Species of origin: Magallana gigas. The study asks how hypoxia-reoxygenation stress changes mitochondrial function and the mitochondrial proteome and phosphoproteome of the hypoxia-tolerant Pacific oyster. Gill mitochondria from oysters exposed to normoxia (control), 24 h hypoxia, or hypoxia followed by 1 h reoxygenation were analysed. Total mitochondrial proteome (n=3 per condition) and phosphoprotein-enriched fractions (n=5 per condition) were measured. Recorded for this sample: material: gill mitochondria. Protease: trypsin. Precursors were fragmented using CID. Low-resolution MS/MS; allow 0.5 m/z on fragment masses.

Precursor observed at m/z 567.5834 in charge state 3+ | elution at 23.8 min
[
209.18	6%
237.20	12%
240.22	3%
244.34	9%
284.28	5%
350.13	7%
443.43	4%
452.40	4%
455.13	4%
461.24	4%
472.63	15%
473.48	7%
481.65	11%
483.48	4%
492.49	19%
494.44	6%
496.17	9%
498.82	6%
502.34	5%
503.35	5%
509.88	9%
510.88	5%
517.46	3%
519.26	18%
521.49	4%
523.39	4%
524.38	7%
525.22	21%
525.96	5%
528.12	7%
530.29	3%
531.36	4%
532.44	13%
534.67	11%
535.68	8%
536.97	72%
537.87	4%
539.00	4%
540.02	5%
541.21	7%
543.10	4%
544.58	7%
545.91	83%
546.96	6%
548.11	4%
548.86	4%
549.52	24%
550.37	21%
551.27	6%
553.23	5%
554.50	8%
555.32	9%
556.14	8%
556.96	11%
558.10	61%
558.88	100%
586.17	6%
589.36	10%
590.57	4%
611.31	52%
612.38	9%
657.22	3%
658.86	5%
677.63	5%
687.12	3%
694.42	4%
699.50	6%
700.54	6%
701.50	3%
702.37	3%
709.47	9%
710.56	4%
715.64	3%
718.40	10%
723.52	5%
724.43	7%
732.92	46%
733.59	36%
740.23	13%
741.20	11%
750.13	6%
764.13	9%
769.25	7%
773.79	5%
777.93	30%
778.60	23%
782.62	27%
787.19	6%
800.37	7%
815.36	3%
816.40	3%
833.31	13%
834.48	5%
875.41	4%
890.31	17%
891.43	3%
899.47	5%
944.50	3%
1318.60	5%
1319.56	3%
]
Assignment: HVMQDEKDESFAHQ [secure, 99%]
Error: +1.4 ppm
Intensity explained: 41%
Observed mass: 1699.728 Da
Assigned peaks: y9^2+ = 545.91 | y9-H2O^2+ = 536.97 | b5 = 611.31 | y12^2+ = 732.92 | b13^2+ = 777.93 | y13^2+ = 782.62 | b8^2+ = 492.49 | b13^3+ = 519.26 | y7 = 833.31 | b6 = 740.23 | b2 = 237.20 | y8^2+ = 481.65 | b9^2+ = 556.96 | y6 = 718.40 | y5 = 589.36 | b12^2+ = 709.47 | b5 isotope = 612.38 | b4 = 496.17 | b3-H2O = 350.13 | a2 = 209.18 | y7 isotope = 834.48 | y2 = 284.28 | y4 = 502.34